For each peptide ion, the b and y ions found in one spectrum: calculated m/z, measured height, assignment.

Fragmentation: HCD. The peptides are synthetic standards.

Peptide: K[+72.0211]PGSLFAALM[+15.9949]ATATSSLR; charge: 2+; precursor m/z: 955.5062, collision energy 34
175.1190 100 y1
288.2030 10 y2
298.1761 9 b2
355.1976 10 b3
375.2350 24 y3
735.3995 5 y7
768.3923 26 b15^2+
806.4366 4 y8
1104.5758 79 b10
1175.6129 5 b11
1208.6304 4 y12

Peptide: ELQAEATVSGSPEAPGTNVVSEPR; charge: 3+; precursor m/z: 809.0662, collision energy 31
175.1190 45 y1
243.1339 15 b2
272.1717 35 y2
371.1925 9 b3
401.2143 12 y3
442.2296 10 b4
451.2405 8 y8^2+
488.2463 13 y4
528.2776 50 y10^2+
563.7962 24 y11^2+
587.3148 38 y5
642.3093 3 b6
676.8439 6 y13^2+
686.3832 7 y6
743.3570 6 b7
842.4254 3 b8
901.4738 10 y8
929.4575 4 b9
958.4952 10 y9
992.4846 1 y20^2+
1055.5480 100 y10
1073.5110 10 b11
1126.5851 12 y11
1170.5637 3 b12
1255.6277 1 y12
1299.6063 4 b13
1352.6804 10 y13
1496.7340 1 y15
1583.7660 1 y16

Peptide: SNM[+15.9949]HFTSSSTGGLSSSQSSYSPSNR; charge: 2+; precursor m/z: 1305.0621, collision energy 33
175.1190 26 y1
289.1619 16 y2
349.1176 31 b3
473.2467 100 y4
486.1765 64 b4
560.2787 60 y5
633.2449 54 b5
723.3420 26 y6
810.3741 31 y7
897.4061 48 y8
1025.4647 24 y9
1112.4967 23 y10
1286.5608 73 y12
1614.7355 38 y16
1788.7994 39 y18
1875.8315 49 y19
1976.8792 47 y20

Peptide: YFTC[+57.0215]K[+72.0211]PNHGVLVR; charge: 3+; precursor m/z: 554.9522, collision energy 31
175.1190 89 y1
274.1874 7 y2
311.1390 30 b2
387.2714 23 y3
435.1967 2 b6^2+
446.2616 40 y8^2+
486.3398 1 y4
543.3613 35 y5
546.3196 55 y9^2+
560.7477 7 b8^2+
626.3350 6 y10^2+
676.8588 18 y11^2+
680.4202 6 y6
744.8688 1 b12^2+
772.3334 9 b5
794.4631 8 y7
891.5159 100 y8
1091.6320 11 y9
1251.6626 5 y10

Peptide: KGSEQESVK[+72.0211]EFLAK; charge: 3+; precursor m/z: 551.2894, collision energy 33
137.0815 2 b3^2+
147.1128 25 y1
186.1237 5 b2
218.1499 34 y2
239.6548 1 y4^2+
265.6321 2 b5^2+
273.1557 6 b3
331.2340 15 y3
373.6694 3 b7^2+
402.1983 14 b4
404.2342 17 y6^2+
453.7684 6 y7^2+
478.3024 27 y4
530.2569 24 b5
607.3450 49 y5
659.2995 35 b6
746.3315 38 b7
807.4611 100 y6
845.4000 21 b8
906.5295 23 y7
993.5615 13 y8
1045.5160 4 b9
1174.5586 6 b10
1321.6271 3 b11